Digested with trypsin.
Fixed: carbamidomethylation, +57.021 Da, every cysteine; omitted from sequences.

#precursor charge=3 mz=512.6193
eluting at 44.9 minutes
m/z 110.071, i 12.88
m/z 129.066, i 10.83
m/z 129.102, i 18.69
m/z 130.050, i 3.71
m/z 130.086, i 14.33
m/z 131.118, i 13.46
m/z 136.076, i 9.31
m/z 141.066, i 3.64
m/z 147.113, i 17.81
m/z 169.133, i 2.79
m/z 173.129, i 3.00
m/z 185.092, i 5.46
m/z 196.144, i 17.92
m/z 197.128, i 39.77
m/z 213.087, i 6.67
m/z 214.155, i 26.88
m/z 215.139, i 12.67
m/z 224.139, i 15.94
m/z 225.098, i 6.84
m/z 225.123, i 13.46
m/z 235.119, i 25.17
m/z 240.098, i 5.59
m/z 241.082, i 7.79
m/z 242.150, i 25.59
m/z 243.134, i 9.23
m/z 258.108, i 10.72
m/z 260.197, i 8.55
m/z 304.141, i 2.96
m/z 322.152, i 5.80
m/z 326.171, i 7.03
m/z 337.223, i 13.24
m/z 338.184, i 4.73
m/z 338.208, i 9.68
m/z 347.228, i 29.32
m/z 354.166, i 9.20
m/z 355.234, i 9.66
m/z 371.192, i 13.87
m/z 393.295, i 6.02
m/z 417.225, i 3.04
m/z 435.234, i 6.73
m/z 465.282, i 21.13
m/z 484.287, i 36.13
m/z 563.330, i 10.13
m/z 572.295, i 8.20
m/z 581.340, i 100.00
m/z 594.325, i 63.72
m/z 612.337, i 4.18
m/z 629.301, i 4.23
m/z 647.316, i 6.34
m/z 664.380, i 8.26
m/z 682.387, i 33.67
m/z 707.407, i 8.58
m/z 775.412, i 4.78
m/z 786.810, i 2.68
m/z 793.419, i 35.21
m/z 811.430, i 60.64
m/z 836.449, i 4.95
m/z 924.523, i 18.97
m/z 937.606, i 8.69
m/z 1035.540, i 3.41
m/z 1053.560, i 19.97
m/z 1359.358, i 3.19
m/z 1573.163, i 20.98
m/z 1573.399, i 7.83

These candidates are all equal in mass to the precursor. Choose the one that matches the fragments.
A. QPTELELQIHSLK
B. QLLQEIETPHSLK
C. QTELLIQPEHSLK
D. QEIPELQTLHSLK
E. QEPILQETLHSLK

B. For the b and y ions, the match counts are 5 for A, 12 for B, 4 for C, 6 for D and 6 for E.

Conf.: 99%
Matched peaks:
110.071 imm. H
129.102 y1-H2O
130.086 y1-NH3
147.113 y1
214.155 a2
215.139 int(EI-CO)
224.139 b2-H2O
225.098 int(HS)
225.123 b2-NH3
235.119 int(PH)
240.098 int(QE-H2O)
242.150 b2
243.134 int(EI)
258.108 int(QE)
260.197 y2
304.141 int(PHS-H2O)
322.152 int(PHS)
337.223 b3-H2O
338.184 int(HSL)
338.208 b3-NH3
347.228 y3
355.234 b3
371.192 int(LQE)
435.234 int(PHSL)
465.282 b4-H2O
484.287 y4
563.330 y5-H2O
581.340 y5
594.325 b5-H2O
612.337 b5
664.380 y6-H2O
682.387 y6
707.407 b6-H2O
793.419 y7-H2O
811.430 y7
836.449 b7-H2O
924.523 y8
1035.540 b9-NH3
1053.560 y9